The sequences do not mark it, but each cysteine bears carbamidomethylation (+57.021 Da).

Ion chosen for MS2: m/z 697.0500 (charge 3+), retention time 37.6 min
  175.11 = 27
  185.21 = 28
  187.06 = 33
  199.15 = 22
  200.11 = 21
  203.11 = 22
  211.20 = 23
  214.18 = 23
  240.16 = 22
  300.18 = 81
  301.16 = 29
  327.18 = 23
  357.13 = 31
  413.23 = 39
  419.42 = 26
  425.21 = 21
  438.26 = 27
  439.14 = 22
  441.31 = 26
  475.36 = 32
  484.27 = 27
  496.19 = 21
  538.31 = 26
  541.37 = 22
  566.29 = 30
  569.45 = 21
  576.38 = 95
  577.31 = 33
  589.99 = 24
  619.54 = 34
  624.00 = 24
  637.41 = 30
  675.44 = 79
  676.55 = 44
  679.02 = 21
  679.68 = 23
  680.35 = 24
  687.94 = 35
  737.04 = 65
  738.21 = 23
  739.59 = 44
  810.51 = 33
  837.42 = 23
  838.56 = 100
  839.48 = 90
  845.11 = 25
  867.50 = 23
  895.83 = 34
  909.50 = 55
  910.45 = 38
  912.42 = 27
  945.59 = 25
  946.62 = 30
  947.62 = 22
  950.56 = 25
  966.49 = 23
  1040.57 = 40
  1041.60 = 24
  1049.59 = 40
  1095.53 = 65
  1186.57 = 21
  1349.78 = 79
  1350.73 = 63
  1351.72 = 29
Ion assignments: y7 838.56; y5 576.38; b3 300.18; y6 675.44; y12 1349.78; y12 iso1 1350.73; y8 909.50; y6 iso1 676.55; y13++ 739.59; y9 1040.57; b10 1049.59; b4 413.23; y8 iso1 910.45; y16++ 895.83; b2 187.06; y5 iso1 577.31; y4 475.36; b5 484.27; b8++ 419.42; b9 950.56; y9 iso1 1041.60; b8 837.42
Ranking:
- DALIAQKPLVMAYVTDNVK: 99%
PTMs: none; Calculated mass: 2088.1289 Da; Precursor mass error: -0.4 ppm; Share of listed intensity explained: 47%; Cleavages seen: 14 of 18; Order not fixed by the main ion series: D1-A2, D16-K19

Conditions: Conditions of this sample: organism: enrichment culture (Acetobacterium wieringae and Comamonas sp.); material: cells; medium: H2/bicarbonate minimal medium; treatment: isoprene; time: 10 days. Digestion of the proteins employed trypsin. Fragmentation: HCD; instrument: Orbitrap Fusion Lumos. Fragment tolerance: 0.5 m/z.